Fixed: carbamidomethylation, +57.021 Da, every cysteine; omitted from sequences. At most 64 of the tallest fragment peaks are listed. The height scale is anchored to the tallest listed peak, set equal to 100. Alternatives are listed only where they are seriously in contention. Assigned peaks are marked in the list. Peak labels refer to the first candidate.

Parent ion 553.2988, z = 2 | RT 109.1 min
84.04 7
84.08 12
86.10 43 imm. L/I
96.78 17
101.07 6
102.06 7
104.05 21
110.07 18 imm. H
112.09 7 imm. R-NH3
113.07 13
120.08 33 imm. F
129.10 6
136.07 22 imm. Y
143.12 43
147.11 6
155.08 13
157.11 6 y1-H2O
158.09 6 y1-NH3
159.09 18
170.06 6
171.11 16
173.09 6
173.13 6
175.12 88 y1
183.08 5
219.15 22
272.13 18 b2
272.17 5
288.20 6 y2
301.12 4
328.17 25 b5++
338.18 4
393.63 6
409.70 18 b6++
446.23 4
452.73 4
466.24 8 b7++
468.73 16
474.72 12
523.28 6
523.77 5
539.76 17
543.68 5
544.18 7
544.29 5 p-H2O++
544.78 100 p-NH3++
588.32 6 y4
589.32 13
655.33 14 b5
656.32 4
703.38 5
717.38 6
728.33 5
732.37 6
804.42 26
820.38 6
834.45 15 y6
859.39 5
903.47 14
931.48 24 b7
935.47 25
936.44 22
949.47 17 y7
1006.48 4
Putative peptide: RDFVHYLR (confidence 99%)
Modified residues: none
Precursor error: +0.2 ppm
Bond coverage: 6 of 7
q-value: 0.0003
Observed mass: 1104.583 Da

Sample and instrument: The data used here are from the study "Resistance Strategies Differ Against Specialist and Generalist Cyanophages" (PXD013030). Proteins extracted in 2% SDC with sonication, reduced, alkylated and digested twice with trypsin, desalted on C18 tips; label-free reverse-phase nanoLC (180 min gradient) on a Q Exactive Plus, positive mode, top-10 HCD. Sample conditions: organism: Synechococcus; treatment: cyanophage infection. For digestion, trypsin was used. How were the ions fragmented? By HCD.